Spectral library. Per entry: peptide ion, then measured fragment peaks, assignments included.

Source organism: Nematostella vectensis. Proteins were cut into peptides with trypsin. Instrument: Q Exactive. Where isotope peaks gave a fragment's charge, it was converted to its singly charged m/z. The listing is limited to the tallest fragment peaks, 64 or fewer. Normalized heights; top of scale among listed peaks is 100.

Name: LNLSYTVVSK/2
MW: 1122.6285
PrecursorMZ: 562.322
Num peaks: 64
84.045 2
84.081 4 Imm-K-NH3
86.097 100 Imm-L/I
102.055 2
110.072 5
117.103 2
120.081 28
129.102 11 y1-H2O
130.086 2 y1-NH3
133.043 4
136.076 9 Imm-Y
141.103 1
147.113 12 y1
173.129 2 internal LS-CO
183.113 17 internal LS-H2O
187.108 5 internal VS
191.118 26
200.139 15 a2
201.123 8 internal LS
211.108 19 b2-NH3
218.150 2
219.113 22
219.148 2
228.111 2
228.134 70 b2
231.115 1
234.145 14 y2
244.128 2
248.161 2
260.107 2
270.144 2
296.196 7
315.166 1 internal NLS
333.213 14 y3
341.219 5 b3
346.176 5 internal LSY-H2O
352.150 2 internal SYT
364.186 2 internal LSY
383.227 6
393.211 2
403.212 2
411.224 2 b4-NH3
428.253 2 b4
431.260 2
432.280 2 y4
433.208 5
451.218 7 internal SYTV
452.751 2
532.304 6
533.331 11 y5
546.287 2
550.288 2
588.285 2
645.394 9
653.345 4
696.393 25 y6
766.429 4
783.425 40 y7
805.422 18
853.467 6
896.509 27 y8
904.493 6
905.482 2
1010.547 6 y9
Estimated confidence: 99%

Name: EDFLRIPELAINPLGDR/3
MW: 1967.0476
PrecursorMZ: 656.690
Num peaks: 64
136.076 24
157.134 9 internal LA-CO
159.091 10
171.113 6 internal LG
173.129 5
175.119 28 y1
183.150 5
185.129 7 internal LA
187.144 5
197.129 8
199.108 6 internal PE-CO
201.123 15
215.139 9 internal EL-CO
226.118 9
227.102 10 internal PE
228.135 12 internal IN
235.144 13
240.135 5
243.133 9 internal EL
245.076 7 b2
263.138 8
272.173 9
341.218 5
347.166 11 y3
397.211 5
412.258 8 internal LAIN
460.252 7 y4
500.758 6 b8 2+
525.341 7
557.304 21 y5
594.805 5
637.293 11
643.318 8 b5-H2O
654.322 8 y6-NH3
661.331 7 b5
671.347 81 y6
682.315 19
704.353 5
715.317 10
756.410 9 b6-H2O
757.411 9
773.428 6
774.414 12 b6
784.430 33 y7
828.402 10
844.434 8
855.472 16 y8
888.493 6
897.482 6 b16 2+
902.444 5
929.488 9
975.477 10
982.500 29 b8-H2O
1000.511 39 b8
1050.560 13
1071.540 11
1095.584 6 b9-H2O
1113.600 100 b9
1114.584 6
1156.637 13 a10
1166.622 19 b10-H2O
1184.632 72 b10
1609.870 13
1723.973 28 y15
Estimated confidence: 99%